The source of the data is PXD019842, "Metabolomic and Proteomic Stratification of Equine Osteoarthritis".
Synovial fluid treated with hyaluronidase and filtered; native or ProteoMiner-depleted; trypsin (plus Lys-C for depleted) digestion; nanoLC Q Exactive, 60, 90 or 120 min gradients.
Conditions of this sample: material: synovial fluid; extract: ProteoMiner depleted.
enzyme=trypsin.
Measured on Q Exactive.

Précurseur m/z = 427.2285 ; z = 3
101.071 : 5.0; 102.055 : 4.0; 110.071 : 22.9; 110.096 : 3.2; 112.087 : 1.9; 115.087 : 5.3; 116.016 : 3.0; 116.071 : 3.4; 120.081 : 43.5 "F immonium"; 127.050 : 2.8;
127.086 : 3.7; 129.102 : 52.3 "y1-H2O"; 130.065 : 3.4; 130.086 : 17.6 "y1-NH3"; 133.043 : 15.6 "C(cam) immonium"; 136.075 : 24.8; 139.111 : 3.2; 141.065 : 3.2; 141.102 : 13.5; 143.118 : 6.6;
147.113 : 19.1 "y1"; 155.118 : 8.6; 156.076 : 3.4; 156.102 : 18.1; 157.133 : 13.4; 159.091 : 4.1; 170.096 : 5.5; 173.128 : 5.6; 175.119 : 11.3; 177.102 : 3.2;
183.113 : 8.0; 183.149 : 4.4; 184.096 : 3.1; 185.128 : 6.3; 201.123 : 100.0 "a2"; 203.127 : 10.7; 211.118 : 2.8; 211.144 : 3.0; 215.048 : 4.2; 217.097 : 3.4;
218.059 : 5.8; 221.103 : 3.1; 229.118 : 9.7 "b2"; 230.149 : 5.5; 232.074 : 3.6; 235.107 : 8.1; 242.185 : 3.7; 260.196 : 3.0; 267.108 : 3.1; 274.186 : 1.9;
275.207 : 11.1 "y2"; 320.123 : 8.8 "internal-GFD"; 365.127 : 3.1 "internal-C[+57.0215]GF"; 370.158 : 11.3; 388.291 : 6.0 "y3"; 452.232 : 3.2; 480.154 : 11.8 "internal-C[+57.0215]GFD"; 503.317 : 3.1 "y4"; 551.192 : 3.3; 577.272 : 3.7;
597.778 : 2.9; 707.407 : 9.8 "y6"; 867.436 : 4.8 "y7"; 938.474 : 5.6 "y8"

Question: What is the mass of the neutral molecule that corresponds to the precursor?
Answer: First m/z − 1.00728, then × 3: 1278.664 Da.

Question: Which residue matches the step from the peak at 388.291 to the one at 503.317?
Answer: The separation is 115.026, consistent with aspartate (D) at residue mass 115.027.

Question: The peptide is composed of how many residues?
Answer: Peptide length = 11 residues.

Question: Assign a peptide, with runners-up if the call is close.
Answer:
1. DIIAC[+57.0215]GFDIKK (confidence 0.99)